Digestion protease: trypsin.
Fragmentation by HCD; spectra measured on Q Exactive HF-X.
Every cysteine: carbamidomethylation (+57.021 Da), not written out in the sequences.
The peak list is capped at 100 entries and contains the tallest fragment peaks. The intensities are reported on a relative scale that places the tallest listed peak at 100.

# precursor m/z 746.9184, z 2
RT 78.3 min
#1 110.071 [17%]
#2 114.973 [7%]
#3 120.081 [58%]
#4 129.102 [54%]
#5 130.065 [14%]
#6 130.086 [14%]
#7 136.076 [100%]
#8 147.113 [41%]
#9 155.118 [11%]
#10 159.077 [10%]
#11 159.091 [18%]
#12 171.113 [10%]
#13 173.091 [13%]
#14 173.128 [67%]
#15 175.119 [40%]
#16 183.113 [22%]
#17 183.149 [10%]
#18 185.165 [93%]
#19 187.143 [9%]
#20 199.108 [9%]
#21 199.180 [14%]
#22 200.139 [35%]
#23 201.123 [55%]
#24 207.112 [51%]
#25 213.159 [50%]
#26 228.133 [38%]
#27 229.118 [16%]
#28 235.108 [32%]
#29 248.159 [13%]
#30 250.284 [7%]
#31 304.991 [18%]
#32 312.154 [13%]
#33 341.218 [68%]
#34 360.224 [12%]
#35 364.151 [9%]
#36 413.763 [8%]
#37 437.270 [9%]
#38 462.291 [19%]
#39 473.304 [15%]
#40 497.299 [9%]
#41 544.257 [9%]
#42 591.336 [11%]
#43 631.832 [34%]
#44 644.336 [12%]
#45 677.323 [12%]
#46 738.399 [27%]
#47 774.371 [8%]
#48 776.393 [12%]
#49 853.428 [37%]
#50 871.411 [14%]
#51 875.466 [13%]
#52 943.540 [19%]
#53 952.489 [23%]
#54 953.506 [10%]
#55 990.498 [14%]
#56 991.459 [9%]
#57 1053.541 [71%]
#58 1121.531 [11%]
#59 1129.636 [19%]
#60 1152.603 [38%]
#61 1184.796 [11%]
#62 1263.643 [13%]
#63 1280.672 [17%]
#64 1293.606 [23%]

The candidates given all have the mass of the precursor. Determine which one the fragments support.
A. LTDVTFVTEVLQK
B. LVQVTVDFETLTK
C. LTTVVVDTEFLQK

Option: B; peptide: LVQVTVDFETLTK.

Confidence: near certain
Labelled peaks:
147.113  y1
248.159  y2
462.291  y4
591.336  y5
738.399  y6
853.428  y7
952.489  y8
1053.541  y9
1152.603  y10
1280.672  y11
213.159  b2
341.218  b3
129.102  y1-H2O
130.086  y1-NH3
1263.643  y11-NH3
631.832  y11-H2O^2
185.165  a2
120.081  immonium F